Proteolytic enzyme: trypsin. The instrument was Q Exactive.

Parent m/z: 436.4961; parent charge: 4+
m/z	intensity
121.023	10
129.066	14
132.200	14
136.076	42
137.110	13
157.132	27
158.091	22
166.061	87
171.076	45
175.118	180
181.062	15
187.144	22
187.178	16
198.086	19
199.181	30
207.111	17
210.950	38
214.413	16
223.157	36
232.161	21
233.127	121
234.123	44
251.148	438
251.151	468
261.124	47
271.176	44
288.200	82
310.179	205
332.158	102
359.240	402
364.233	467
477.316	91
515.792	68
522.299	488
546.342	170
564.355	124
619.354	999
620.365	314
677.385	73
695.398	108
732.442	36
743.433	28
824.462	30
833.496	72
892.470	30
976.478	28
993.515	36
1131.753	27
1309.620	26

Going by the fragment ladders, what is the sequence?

The precursor ion (m/z 436.4961, charge 4+) has a neutral mass of 1741.955 Da.

The y ladder begins at 19.018 (water plus a proton) and is read from the C-terminus:
y1 175.118: +156.100 = R
y2 288.200: +113.082 = L/I
y3 359.240: +71.040 = A
y4 522.299: +163.059 = Y
y5 619.354: +97.055 = P
y6 732.442: +113.088 = L/I
y7 833.496: +101.054 = T
Mass difference, last y ion to MH+: 909.47 = unidentified residues

b series, N-terminal end first, starting from the mass of a proton (1.007):
b2 251.151: +250.144 = perhaps H + L/I (order unknown)
b3 364.233: +113.082 = L/I
b4 477.316: +113.083 = L/I
b5 564.355: +87.039 = S
b6 695.398: +131.043 = M

From b 695.398, y 833.496 and the neutral mass: 215.08 = perhaps N + T, or Q + S (order unknown)

Together the steps give [250.144 Da]LLSM[215.08 Da]TLPYALR, with each open stretch written as its mass. Mass does not tell L from I, so L stands for either.

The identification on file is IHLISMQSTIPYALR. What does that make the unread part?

The gap of 250.144 is IH, calculated 250.143.
The gap of 215.08 is QS, calculated 215.091.
The peptide's calculated mass is 1741.955 Da.

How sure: high, 99%
Annotated peaks:
m/z 136.08: imm Y
m/z 158.09: y1-17
m/z 175.12: y1
m/z 223.16: a2
m/z 233.13: int(PY-28)
m/z 251.15: b2
m/z 261.12: int(PY)
m/z 271.18: y2-17
m/z 288.20: y2
m/z 310.18: y5^2
m/z 332.16: int(PYA)
m/z 359.24: y3
m/z 364.23: b3
m/z 477.32: b4
m/z 515.79: y9-18^2
m/z 522.30: y4
m/z 546.34: b5-18
m/z 564.36: b5
m/z 619.35: y5
m/z 677.39: b6-18
m/z 695.40: b6
m/z 732.44: y6
m/z 833.50: y7
m/z 892.47: b8-18
m/z 993.52: b9-18